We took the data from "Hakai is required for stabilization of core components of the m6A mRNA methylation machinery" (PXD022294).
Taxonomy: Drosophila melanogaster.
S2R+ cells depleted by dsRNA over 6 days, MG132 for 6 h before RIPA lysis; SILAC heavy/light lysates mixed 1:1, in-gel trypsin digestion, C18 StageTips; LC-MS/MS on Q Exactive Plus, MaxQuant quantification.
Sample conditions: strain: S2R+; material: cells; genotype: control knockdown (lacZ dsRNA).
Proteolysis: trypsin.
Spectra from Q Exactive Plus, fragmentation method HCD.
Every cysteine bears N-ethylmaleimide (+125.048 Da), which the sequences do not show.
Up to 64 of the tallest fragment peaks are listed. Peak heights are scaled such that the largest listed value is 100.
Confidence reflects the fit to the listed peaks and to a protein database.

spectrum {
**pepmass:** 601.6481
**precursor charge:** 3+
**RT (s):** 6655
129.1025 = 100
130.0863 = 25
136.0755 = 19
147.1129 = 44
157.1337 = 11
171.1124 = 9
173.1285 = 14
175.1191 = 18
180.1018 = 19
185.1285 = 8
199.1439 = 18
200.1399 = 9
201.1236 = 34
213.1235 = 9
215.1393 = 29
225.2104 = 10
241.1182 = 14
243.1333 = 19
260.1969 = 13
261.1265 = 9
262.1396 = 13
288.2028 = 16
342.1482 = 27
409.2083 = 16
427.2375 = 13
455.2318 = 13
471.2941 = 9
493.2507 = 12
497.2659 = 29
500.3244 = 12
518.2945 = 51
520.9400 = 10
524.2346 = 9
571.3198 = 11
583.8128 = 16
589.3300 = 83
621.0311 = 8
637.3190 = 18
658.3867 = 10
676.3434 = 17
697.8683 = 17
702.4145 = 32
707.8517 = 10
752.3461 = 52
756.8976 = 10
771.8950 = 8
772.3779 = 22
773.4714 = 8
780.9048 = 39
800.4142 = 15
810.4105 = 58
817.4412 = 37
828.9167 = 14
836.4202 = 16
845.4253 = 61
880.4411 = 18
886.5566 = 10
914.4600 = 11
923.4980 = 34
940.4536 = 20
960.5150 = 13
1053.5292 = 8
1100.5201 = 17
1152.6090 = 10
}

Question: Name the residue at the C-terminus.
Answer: Lysine (K).

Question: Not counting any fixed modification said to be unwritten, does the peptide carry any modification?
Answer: No, none to report.

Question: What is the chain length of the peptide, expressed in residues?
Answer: 16 residues long.

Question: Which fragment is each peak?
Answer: [(147.1129, "y1"), (262.1396, "y2"), (409.2083, "y3"), (524.2346, "y4"), (637.3190, "y5"), (752.3461, "y6"), (880.4411, "y7"), (497.2659, "y8(2+)"), (780.9048, "y14(2+)"), (520.9400, "y14(3+)"), (845.4253, "y15(2+)"), (243.1333, "b2"), (810.4105, "b8"), (923.4980, "b9"), (583.8128, "b11(2+)"), (697.8683, "b13(2+)"), (828.9167, "b15(2+)"), (129.1025, "y1-H2O"), (130.0863, "y1-NH3"), (771.8950, "y14-H2O(2+)"), (836.4202, "y15-H2O(2+)"), (215.1393, "a2")]

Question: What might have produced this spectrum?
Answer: IEGRPGAELKDLDFDK (99%)
Further peaks fit a co-eluting peptide: AKGTLEAENADLATELR (3+), giving y1 175.1191, b2 200.1399, y2 288.2028, b5 471.2941, y4 518.2945, y5 589.3300, y6 702.4145, b8 800.4142, y7 817.4412, b9 914.4600, b11 1100.5201